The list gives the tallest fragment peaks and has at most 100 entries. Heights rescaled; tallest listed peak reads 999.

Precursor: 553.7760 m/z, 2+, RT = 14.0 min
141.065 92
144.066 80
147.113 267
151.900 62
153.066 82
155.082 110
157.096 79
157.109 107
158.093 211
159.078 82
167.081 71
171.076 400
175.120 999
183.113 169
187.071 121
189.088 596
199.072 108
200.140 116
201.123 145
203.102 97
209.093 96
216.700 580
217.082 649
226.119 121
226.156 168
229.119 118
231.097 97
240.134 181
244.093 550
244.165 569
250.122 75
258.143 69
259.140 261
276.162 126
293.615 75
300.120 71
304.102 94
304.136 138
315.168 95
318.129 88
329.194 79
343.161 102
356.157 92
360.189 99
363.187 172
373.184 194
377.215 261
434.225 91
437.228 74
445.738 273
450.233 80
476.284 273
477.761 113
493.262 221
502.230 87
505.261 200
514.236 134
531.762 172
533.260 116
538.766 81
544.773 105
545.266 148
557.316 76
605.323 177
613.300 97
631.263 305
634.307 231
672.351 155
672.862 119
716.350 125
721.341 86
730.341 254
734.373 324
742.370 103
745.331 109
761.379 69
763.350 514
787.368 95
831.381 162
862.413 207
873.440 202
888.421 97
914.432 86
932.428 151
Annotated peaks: y1 175.120; y2 276.162; y3 377.215; y4 476.284; y5 605.323; y6 734.373; y7^2 445.738; b2 217.082; b3 373.184; b4 502.230; b5 631.263; b6 730.341; b7 831.381; b8 932.428; y1-H2O 157.109; y1-NH3 158.093; y2-NH3 259.140; y3-NH3 360.189; y6-H2O 716.350; y7-NH3 873.440; y7-NH3^2 437.228; b2-H2O 199.072; b3-NH3 356.157; b8-H2O 914.432; a2 189.088; prec-H2O^2 544.773; prec-NH3^2 545.266; VT-H2O internal 183.113; VT internal 201.123; TT internal 203.102; EV internal 229.119
Possible identities:
1. SEREEVTTR	99%
PTMs: none | Monoisotopic mass: 1105.5364 Da | Error: +1.0 ppm | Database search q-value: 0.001 | Protein: Lamin-B2 (LMNB2, F1MJI7) | Position in protein: 83-91 | Species: Bos taurus | Measured neutral mass: 1105.537 Da | Cleavage: one end was not made by the enzyme

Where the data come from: The sample under study is from Bos taurus. Experimental condition: material: anterior pituitary; time: 21 weeks of age. The enzyme used for digestion was trypsin. MS2 spectra: HCD, acquired on Q Exactive HF.